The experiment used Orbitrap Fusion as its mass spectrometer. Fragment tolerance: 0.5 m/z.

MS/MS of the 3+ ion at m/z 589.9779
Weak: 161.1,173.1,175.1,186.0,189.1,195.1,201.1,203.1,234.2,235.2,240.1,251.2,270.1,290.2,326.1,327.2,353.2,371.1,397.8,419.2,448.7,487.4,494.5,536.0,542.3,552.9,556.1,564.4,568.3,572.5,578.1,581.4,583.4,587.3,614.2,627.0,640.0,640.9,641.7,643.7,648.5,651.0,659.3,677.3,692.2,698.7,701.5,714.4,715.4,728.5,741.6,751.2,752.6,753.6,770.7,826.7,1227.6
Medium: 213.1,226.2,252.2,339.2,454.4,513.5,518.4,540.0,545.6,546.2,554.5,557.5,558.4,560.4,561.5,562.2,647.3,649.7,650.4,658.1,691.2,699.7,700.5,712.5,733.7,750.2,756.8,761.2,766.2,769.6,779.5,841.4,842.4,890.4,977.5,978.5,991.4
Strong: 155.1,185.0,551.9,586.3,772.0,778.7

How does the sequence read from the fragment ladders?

The 3+ precursor at m/z 589.9779 corresponds to a neutral mass of 1766.912 Da.

y-ion series, C-terminus onward, starting at 19.018 (water plus a proton):
y? 155.1: +136.1 = residues not identified by this step
y? 226.2: +71.1 = A
y? 339.2: +113.0 = L/I
y? 454.4: +115.2 = D
y? 583.4: +129.0 = E
y? 712.5: +129.1 = E
y? 841.4: +128.9 = E
y? 977.5: +136.1 = residues not identified by this step
y? 1227.6: +250.1 = a gap that fits H + L/I, or S + Y (order open)
Spacing between the final y ion and MH+: 540.3 = residues not identified by this step

In the b series, reading runs from the N-terminus and begins at a proton (1.007):
b2 213.1: +212.1 = a gap that fits D + P, or L/I + V (order open)
b3 270.1: +57.0 = G
b4 371.1: +101.0 = T

Given the precursor mass, the b ion at 371.1 and the y ion at 1227.6 break bonds that are 170.2 apart: a gap that fits A + V, or G + L/I (order open)

Result: <212.1>GT<170.2><250.1><136.1>EEEDLA<136.1>, incomplete where a mass is shown. Read L as L or I.

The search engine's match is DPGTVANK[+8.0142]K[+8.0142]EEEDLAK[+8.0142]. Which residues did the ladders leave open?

DP accounts for the 212.1 gap (calc. 212.080).
VA accounts for the 170.2 gap (calc. 170.106).
NK[+8.0142] accounts for the 250.1 gap (calc. 250.152).
K[+8.0142] accounts for the 136.1 gap (calc. 136.109).
K[+8.0142] accounts for the 136.1 gap (calc. 136.109).
Total: 1766.911 Da calculated, 1766.912 Da from the precursor.

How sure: 99%
Annotation: 155.1 [y1], 185.0 [a2], 195.1 [b2-18], 213.1 [b2], 226.2 [y2], 270.1 [b3], 339.2 [y3], 353.2 [b4-18 or b10^3+], 371.1 [b4], 454.4 [y4], 551.9 [y15^3+], 557.5 [y9^2+], 583.4 [y5], 649.7 [y11^2+], 699.7 [y12^2+], 712.5 [y6], 715.4 [b13^2+], 750.2 [y13^2+], 769.6 [y14-18^2+], 772.0 [b14^2+], 778.7 [y14^2+], 841.4 [y7], 842.4 [y7 isotope], 977.5 [y8], 978.5 [y8 isotope], 1227.6 [y10]